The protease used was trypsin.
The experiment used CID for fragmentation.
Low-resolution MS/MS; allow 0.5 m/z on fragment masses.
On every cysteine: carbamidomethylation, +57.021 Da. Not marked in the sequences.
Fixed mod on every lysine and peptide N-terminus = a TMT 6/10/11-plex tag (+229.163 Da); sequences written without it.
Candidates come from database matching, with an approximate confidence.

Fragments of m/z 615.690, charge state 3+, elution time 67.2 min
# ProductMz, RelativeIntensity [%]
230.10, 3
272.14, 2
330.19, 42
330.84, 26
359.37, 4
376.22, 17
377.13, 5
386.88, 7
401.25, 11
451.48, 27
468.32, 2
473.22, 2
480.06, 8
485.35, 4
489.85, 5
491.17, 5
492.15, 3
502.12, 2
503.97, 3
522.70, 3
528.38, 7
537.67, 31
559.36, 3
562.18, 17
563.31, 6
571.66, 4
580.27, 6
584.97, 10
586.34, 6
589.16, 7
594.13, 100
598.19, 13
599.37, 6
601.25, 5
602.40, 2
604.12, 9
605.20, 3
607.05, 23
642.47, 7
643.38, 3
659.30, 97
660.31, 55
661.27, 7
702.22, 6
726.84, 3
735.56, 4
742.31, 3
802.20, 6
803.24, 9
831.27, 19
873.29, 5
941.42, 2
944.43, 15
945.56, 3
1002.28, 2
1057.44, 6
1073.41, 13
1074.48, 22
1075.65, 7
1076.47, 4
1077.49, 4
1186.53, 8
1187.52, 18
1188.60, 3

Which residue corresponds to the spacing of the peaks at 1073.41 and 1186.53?
The observed gap, 113.12, agrees with the residue mass of leucine or isoleucine (L/I), 113.08.

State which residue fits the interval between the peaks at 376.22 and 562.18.
The distance between the peaks is 185.96, which fits the residue mass of tryptophan (W), 186.08.

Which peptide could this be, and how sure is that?
LAATSEVGDLPWK (prob. 99%)

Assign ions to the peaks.
mz,ion
330.19,y3^2
376.22,y1
377.13,y1+i
451.48,b7^2
485.35,b3
537.67,b9^2
562.18,y2
563.31,y2+i
584.97,b10-18^2
586.34,b4
594.13,b10^2
659.30,y3
660.31,y3+i
944.43,y6
945.56,y6+i
1073.41,b9
1186.53,b10

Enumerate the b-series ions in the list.
b3, b4, b7, b9 and b10.

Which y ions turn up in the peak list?
y1, y2, y3 and y6.